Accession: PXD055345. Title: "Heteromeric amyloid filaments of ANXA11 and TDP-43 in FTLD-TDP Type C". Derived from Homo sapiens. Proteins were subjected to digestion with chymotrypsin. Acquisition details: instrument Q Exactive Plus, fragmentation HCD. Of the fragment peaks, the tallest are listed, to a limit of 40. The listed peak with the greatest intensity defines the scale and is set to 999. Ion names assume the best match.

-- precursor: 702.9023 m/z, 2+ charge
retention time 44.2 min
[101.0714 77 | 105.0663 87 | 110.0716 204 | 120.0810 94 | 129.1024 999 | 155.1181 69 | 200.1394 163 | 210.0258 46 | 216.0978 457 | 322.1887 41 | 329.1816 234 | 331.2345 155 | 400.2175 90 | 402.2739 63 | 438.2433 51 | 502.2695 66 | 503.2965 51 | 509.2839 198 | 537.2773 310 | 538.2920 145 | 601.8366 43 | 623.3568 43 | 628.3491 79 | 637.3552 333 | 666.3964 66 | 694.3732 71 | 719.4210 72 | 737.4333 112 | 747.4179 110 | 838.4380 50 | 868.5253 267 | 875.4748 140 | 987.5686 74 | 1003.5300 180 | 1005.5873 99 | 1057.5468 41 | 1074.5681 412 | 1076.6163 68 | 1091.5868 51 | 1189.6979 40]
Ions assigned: 331.2345 y3+, 402.2739 y4+, 868.5253 y8+, 1005.5873 y9+, 503.2965 y9++, 1076.6163 y10+, 1189.6979 y11+, 216.0978 b2+, 329.1816 b3+, 400.2175 b4+, 537.2773 b5+, 747.4179 b7+, 875.4748 b8+, 438.2433 b8++, 1003.5300 b9+, 502.2695 b9++, 1074.5681 b10+, 601.8366 b11++, 637.3552 b12++, 1057.5468 b10-NH3+, 628.3491 b12-H2O++, 509.2839 a5+, 719.4210 a7+, 200.1394 internal-AK, 322.1887 internal-LAH, 666.3964 internal-PIQQAK, 101.0714 imm Q, 110.0716 imm H
Plausible peptides:
- SQLAHPIQQAKAL (confidence 99%)
Elemental formula: C62H105N19O18 | Precursor mass error: +1.1 ppm | Intensity explained: 69% | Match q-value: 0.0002 | Protein match: Mitochondrial import inner membrane translocase subunit TIM44 (TIMM44, O43615) | Position in protein: 349-361 | Organism: Homo sapiens | Measured neutral mass: 1403.790 Da | Order not fixed by the main ion series: S1-Q2, P6-I7